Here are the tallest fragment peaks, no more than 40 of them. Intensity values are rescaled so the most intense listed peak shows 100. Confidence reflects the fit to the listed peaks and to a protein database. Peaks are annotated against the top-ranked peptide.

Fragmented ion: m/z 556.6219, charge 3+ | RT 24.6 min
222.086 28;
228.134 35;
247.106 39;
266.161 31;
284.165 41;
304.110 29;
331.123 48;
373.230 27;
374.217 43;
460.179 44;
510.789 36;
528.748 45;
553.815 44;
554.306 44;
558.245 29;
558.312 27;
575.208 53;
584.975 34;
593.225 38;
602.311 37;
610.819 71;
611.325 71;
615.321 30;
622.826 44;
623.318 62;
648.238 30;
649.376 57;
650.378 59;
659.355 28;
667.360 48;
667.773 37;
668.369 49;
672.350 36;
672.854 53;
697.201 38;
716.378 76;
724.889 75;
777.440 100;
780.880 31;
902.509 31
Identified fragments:
int NSE	331.123
y3	374.217
y10-NH3++	602.311
y10++	610.819
y10++ M+1	611.325
y5	649.376
y11++	667.360
y6	777.440
Call: GYNLNSEIQFKQAR
Conf.: 90%
Mods: none | Calculated monoisotopic mass: 1666.8427 Da | Bond coverage: 5 of 13 | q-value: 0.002 | Protein match: Late embryogenesis abundant protein At3g53040 (LOC101492177, A0A1S3E2A8) | Precursor neutral mass: 1666.844 Da | Termini: one end was not made by the enzyme

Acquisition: Acquired on timsTOF Pro.